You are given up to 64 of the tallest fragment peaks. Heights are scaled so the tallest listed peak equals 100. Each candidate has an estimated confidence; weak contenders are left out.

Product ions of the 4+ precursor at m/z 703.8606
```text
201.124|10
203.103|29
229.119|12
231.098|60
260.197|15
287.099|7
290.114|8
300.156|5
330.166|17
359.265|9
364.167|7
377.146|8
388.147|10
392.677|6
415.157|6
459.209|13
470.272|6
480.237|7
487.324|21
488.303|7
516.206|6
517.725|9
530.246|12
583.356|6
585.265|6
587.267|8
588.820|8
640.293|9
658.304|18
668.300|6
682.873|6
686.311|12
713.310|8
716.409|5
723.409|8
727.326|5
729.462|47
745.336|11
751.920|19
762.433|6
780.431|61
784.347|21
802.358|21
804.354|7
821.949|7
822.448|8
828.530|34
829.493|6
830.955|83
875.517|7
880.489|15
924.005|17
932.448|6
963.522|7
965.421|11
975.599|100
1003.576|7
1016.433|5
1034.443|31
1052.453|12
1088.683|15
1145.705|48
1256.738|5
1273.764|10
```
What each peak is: b2 = 231.098, b3 = 330.166, b4 = 459.209, b5 = 530.246, b6 = 587.267, b7 = 658.304, b8 = 745.336, b9 = 802.358, b10 = 965.421, b11 = 1052.453, y11-H2O = 1256.738, y16-H2O++ = 822.448, b7-H2O = 640.293, b8-H2O = 727.326, b9-H2O = 784.347, b11-H2O = 1034.443, a2 = 203.103, internal GGGD = 287.099, internal VEA = 300.156
Candidate: TEVEAGASGYSVTGGGDQGIFVKQVLKD (very likely)
PTMs: none | Elemental formula: C122H194N32O44 | Calculated mass: 2811.3927 Da | Bonds covered: 10 of 27 | Taxon: Homo sapiens | Order not fixed by the main ion series: T1-E2, V12-D28

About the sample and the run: Biological source: Homo sapiens. Fragmentation type: HCD.